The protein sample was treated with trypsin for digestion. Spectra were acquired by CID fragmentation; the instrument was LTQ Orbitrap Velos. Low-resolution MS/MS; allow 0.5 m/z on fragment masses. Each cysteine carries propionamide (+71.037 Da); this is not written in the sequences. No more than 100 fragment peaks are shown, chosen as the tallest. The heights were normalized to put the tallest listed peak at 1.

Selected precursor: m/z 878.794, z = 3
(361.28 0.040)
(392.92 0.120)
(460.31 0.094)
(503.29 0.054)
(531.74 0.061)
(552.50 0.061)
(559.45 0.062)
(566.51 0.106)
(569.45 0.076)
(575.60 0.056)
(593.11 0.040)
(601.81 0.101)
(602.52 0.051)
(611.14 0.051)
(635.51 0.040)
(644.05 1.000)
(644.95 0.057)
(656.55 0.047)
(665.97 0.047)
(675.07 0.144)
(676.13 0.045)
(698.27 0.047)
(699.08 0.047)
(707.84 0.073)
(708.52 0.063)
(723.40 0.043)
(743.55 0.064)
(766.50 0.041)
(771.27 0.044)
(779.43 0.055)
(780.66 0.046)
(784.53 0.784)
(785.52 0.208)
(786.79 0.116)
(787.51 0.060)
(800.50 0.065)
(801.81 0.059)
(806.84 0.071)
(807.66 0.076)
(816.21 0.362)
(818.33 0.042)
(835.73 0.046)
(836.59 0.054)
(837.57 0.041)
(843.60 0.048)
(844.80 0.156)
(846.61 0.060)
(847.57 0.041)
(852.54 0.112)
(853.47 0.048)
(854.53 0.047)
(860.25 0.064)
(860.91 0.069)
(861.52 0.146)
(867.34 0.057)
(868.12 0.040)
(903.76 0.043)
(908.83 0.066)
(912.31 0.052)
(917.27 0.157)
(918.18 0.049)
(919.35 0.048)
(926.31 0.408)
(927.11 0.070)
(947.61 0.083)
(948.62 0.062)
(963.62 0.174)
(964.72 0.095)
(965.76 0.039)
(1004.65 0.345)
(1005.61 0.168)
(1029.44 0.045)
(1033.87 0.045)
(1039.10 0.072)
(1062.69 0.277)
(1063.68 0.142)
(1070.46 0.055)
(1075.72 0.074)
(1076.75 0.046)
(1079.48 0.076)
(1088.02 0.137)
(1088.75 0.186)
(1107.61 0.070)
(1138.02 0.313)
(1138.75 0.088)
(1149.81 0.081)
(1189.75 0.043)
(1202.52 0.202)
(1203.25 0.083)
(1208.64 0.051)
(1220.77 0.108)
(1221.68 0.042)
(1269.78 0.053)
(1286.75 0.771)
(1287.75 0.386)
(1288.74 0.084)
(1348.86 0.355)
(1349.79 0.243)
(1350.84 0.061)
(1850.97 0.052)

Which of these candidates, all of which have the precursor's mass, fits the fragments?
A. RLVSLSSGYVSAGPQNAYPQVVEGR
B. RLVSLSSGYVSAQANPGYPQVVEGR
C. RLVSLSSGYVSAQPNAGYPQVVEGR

C fits best.

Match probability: 99%
Identified fragments:
y12++	644.05
y7	784.53
y12	1286.75
b18++	926.31
y12 isotope	1287.75
b16++	816.21
b13	1348.86
y9	1004.65
b22++	1138.02
b10	1062.69
b13 isotope	1349.79
y7 isotope	785.52
b23++	1202.52
b9	963.62
y9 isotope	1005.61
b18-H2O++	917.27
b17++	844.80
b13++	675.07
b10 isotope	1063.68
b21++	1088.02
y7++	392.92
y15++	786.79
b12	1220.77
b11-H2O++	566.51
b9 isotope	964.72
y4	460.31
y8	947.61
b11	1149.81
b5	569.45
y10	1075.72
b8	800.50
y5	559.45
y8 isotope	948.62
b5-NH3	552.50
y16++	836.59
b18	1850.97
b12++	611.14
b6	656.55
y10 isotope	1076.75
b14++	723.40
y11	1189.75
y7-H2O	766.50
y3	361.28